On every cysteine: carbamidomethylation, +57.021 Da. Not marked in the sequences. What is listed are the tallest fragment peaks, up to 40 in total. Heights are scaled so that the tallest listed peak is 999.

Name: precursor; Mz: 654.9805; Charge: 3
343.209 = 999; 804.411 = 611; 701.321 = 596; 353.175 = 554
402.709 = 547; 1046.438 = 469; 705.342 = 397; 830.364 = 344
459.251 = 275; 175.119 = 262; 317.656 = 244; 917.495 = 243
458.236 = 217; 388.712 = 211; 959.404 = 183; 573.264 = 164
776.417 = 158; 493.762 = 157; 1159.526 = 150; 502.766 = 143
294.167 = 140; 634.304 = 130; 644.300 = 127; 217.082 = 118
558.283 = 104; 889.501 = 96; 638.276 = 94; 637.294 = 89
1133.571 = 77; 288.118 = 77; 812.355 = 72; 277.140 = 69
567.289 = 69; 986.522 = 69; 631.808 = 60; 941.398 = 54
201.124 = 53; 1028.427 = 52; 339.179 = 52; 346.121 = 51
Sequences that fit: {"HRPQDAVLSEEGADDPAR": "high, 99%"}
Chemical formula: C80H127N27O31
Error: +0.3 ppm
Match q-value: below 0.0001
Taxon: Frankia alni
Order not fixed by the main ion series: H1-R2, P3-D5, P16-A17
Fragment ions:
- 175.119: y1
- 343.209: y3
- 458.236: y4
- 573.264: y5
- 644.300: y6
- 701.321: y7
- 830.364: y8
- 959.404: y9
- 1046.438: y10
- 1159.526: y11
- 294.167: b2
- 634.304: b5
- 317.656: b5²⁺
- 705.342: b6
- 353.175: b6²⁺
- 804.411: b7
- 402.709: b7²⁺
- 917.495: b8
- 459.251: b8²⁺
- 502.766: b9²⁺
- 1133.571: b10
- 567.289: b10²⁺
- 631.808: b11²⁺
- 812.355: y8-H2O
- 941.398: y9-H2O
- 1028.427: y10-H2O
- 277.140: b2-NH3
- 986.522: b9-H2O
- 493.762: b9-H2O²⁺
- 558.283: b10-H2O²⁺
- 776.417: a7
- 889.501: a8
- 201.124: int LS
- 217.082: int SE

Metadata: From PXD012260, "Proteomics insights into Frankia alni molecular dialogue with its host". Source species: Frankia alni ACN14a. The sample: strain: ACN14a. Digestion enzyme: trypsin. Analysis was carried out on Q Exactive.